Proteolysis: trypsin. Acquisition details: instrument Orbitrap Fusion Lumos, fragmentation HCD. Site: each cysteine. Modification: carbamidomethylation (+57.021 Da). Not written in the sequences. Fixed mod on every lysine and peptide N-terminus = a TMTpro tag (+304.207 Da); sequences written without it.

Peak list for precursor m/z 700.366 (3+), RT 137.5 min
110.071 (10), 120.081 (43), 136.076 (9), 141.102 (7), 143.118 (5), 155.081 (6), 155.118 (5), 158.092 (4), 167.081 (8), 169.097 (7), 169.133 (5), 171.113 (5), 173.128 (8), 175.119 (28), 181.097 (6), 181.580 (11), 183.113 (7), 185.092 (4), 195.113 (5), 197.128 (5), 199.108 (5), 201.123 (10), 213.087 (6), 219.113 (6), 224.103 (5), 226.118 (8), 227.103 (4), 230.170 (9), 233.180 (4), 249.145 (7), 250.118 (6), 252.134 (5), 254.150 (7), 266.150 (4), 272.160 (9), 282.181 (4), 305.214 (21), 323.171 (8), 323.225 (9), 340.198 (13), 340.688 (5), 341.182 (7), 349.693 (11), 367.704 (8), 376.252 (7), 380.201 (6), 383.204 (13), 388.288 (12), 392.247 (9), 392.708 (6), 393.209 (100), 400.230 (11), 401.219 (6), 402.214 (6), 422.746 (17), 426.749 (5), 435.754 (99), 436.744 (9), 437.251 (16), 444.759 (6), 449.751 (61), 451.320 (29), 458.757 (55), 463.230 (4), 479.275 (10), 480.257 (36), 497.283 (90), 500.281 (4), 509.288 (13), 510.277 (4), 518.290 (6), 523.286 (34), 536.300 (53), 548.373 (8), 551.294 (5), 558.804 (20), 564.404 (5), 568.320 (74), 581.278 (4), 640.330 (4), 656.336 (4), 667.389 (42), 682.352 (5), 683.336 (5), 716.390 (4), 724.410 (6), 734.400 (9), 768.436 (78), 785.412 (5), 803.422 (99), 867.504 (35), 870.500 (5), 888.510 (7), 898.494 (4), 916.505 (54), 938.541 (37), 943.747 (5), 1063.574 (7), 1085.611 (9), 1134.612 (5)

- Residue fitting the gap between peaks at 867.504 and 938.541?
  It works out to 71.037, which fits alanine (A) (residue mass 71.037).

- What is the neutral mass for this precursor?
  The neutral mass is 2098.076 Da, from (m/z − 1.00728) × 3.

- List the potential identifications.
  SSGPTS[Phospho]LFAVTVAPPGAR
Probability correct: 98%

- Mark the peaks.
  803.42	b6-H3PO4
497.28	y5
768.44	y8
568.32	y6
916.51	b7-H3PO4
536.30	b3
120.08	imm F
667.39	y7
938.54	y10
480.26	y5-NH3
867.50	y9
175.12	y1
305.21	tag ion
383.20	y4-NH3
400.23	y4
201.12	internal VT
479.28	b2
1085.61	y11
734.40	b5
272.16	internal AVT
392.25	b1
226.12	internal PGA
173.13	internal VT-CO
323.17	internal APPG
254.15	internal AVT-H2O
169.10	internal AP
1063.57	b8-H3PO4
141.10	internal AP-CO
249.15	y5++
183.11	internal VT-H2O
219.11	internal FA
518.29	b3-H2O
155.08	internal GP
181.10	internal PT-H2O
199.11	internal PT
252.13	internal PPG
143.12	internal AV-CO
551.29	y6-NH3
195.11	internal PP
171.11	internal AV
1134.61	b9-H3PO4
158.09	y1-NH3
716.39	b5-H2O
266.15	internal APP

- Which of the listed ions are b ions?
  b1, b2, b3 and b5.